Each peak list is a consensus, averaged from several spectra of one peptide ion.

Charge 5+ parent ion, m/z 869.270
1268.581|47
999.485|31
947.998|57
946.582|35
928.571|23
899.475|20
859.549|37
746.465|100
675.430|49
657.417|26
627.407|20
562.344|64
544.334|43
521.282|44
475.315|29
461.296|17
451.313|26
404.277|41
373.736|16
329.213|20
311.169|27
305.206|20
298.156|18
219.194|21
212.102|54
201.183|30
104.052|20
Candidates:
#1 (+304.21)-VASIALSPNVSAQIFMGLMVNPPK(+304.21)PGDISYDQFAR, good, 90%
Modified residues: an iTRAQ 8-plex tag on the N-terminus and an iTRAQ 8-plex tag on K24; Theoretical neutral mass: 4341.3115 Da; Explained intensity: 84%; Bond coverage: 12 of 34
Explained peaks:
104.05,M immonium
212.10,internal-PN
305.21,cleaved tag
311.17,internal-PNV
404.28,b1
475.32,b2
521.28,y4
544.33,b3-H2O
562.34,b3
627.41,internal-PPK(+304.21)
657.42,b4-H2O
675.43,b4
746.47,b5
859.55,b6
899.48,y13++
928.57,b7-H2O
946.58,b7
948.00,y14++
999.49,y8
1268.58,y11

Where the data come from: Material from Arabidopsis thaliana was analysed. The technique used to fragment the peptides was HCD.